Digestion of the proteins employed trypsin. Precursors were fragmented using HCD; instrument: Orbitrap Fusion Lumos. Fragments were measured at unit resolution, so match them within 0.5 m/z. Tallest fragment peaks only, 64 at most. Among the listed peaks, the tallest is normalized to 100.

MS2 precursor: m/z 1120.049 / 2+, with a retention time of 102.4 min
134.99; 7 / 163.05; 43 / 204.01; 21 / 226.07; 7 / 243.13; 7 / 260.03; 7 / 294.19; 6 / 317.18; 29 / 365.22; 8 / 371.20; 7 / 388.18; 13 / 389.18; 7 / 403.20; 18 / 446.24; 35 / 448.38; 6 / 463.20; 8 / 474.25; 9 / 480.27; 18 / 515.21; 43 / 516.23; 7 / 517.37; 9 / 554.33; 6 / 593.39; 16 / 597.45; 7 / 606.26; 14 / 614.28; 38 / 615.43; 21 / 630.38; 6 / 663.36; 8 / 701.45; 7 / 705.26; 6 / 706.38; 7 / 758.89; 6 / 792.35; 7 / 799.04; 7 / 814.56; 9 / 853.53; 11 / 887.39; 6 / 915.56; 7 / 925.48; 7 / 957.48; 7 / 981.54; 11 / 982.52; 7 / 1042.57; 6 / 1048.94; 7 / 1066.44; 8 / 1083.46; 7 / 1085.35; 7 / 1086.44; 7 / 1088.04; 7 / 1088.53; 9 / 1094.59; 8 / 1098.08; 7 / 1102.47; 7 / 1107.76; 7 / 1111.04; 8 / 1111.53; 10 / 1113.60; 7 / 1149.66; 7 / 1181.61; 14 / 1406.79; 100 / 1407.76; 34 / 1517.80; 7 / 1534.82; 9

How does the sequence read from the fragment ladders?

The precursor is at m/z 1120.049, its charge is 2+, and its neutral mass is 2238.083 Da.

Start at 19.018 (water plus a proton) and follow the y series from the C-terminus:
y2 294.19: +275.17 = a gap that could be C(+57.02) + D, or F + K/Q, or K/Q + M(+15.99)
y3 365.22: +71.03 = A
y4 480.27: +115.05 = D
y5 593.39: +113.12 = L/I
y6 706.38: +112.99 = L/I
y7 853.53: +147.15 = F
y8 981.54: +128.01 = K/Q
y9 1094.59: +113.05 = L/I
y10 1181.61: +87.02 = S
y12 1406.79: +225.18 = a gap that could be K/Q + P
y13 1534.82: +128.03 = K/Q
Interval from the last y ion to the full peptide (MH+): 704.27 = an unread stretch

b ladder from the N-terminus, baseline proton = 1.007:
b 204.01: +203.00 = an unread stretch
b 317.18: +113.17 = L/I
b 446.24: +129.06 = E
b 606.26: +160.02 = C(+57.02)
b 705.26: +99.00 = V

Reading, N- to C-terminus: (203.00 Da)LEC(cam)V(K/Q)(225.18 Da)SL(K/Q)FLLDA(275.17 Da) (unresolved stretches are given as masses). L is written for L/I.

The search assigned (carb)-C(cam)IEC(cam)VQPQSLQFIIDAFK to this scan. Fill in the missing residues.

- (carb)-C(cam): calculated 203.036, observed 203.00
- PQ: calculated 225.111, observed 225.18
- FK: calculated 275.163, observed 275.17
Its calculated mass is 2238.081 Da, and the precursor gives 2238.083.

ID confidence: 90%
Labelled peaks:
- 294.19: y2
- 365.22: y3
- 480.27: y4
- 593.39: y5
- 706.38: y6
- 853.53: y7
- 981.54: y8
- 1094.59: y9
- 1181.61: y10
- 1406.79: y12
- 1534.82: y13
- 204.01: b1
- 317.18: b2
- 446.24: b3
- 606.26: b4
- 705.26: b5
- 463.20: y4-NH3
- 1517.80: y13-NH3
- 1111.04: p-H2O 2+
- 982.52: y8 isotope
- 1407.76: y12 isotope